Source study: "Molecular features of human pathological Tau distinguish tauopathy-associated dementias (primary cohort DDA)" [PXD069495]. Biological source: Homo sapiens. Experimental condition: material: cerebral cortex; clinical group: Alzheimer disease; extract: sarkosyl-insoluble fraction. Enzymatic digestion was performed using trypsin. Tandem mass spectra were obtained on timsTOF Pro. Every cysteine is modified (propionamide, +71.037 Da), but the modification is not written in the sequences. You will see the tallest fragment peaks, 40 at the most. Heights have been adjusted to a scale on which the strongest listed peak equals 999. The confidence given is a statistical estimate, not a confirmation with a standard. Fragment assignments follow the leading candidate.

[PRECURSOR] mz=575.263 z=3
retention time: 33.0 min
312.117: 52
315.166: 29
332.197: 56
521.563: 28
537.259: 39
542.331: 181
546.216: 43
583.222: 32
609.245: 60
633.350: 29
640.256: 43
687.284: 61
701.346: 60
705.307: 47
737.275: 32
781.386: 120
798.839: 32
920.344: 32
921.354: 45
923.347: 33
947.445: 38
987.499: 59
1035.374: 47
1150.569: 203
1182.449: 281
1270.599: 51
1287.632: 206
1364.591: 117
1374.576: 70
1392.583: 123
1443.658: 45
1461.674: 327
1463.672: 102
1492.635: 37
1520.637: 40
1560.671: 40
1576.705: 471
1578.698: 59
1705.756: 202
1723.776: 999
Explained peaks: 332.197 y3, 542.331 y5, 987.499 y8, 1150.569 y9, 1287.632 y10, 1461.674 y11, 1576.705 y12, 737.275 b5, 1182.449 b8, 640.256 b9++, 1392.583 b10, 1520.637 b11, 315.166 y3-NH3, 1270.599 y10-NH3, 1443.658 y11-H2O, 583.222 b8-NH3++, 1374.576 b10-H2O, 1364.591 a10, 1723.776 parent, 609.245 YCRD internal
Best hit: FDCHYCRDPLQGK
Conf.: 99%
Modifications: only the fixed ones
Elemental formula: C74H110N22O22S2
Explained intensity: 75%
Bonds covered: 9 of 12
Precursor neutral mass: 1722.767 Da
Order not fixed by the main ion series: C6-D8, G12-K13